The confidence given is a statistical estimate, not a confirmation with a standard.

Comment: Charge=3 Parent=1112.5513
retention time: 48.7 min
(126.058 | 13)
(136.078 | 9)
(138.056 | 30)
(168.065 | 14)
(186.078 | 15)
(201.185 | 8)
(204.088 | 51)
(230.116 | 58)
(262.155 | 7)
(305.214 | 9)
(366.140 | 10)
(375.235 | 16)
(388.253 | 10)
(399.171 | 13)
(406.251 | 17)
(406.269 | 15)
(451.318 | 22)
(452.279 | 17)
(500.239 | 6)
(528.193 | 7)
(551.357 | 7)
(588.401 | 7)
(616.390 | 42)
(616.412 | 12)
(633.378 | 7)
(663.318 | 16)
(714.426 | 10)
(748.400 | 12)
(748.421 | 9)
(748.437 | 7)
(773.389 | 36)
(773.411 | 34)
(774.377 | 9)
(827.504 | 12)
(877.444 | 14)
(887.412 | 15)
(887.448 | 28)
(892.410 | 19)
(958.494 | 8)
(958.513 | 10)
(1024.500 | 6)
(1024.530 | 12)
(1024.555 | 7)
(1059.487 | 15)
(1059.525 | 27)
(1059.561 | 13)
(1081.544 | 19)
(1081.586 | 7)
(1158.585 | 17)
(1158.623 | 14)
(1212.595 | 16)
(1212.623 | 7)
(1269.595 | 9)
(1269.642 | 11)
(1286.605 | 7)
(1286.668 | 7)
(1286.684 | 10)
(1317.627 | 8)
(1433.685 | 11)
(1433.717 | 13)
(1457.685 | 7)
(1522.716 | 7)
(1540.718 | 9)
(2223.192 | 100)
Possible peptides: {"(itraq8)-TNLDEFGMGSTTEGSAFQVTANPWDLSR": "99%"}
Modified residues: an iTRAQ 8-plex tag on the N-terminus
Calculated mass: 3334.5719 Da
Precursor mass error: +18.0 ppm
Share of listed intensity explained: 27%
Bonds covered: 16 of 27
Protein match: Glutamyl-tRNA(Gln) amidotransferase subunit A, chloroplastic/mitochondrial (GATA, A0A445EUX0)
Peak identities: y2 at 262.155, cleaved tag at 305.214, y3 at 375.235, b3 at 633.378, b4 at 748.421, y6 at 773.389, b5 at 877.444, y7 at 887.448, b6 at 1024.530, y9 at 1059.525, b7 at 1081.544, y10 at 1158.585, b8 at 1212.595, b9 at 1269.595, y11-17 at 1269.642, y11 at 1286.668, y12 at 1433.717, b11 at 1457.685, b12-18 at 1540.718

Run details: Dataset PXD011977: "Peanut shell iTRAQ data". organism=Arachis hypogaea. Recorded for this sample: run type: fraction series; material: shell; extract: high-pH reversed-phase peptide fraction; itraq channels: mixed treatment conditions. Cleaved with trypsin. The instrument in this experiment was TripleTOF 5600.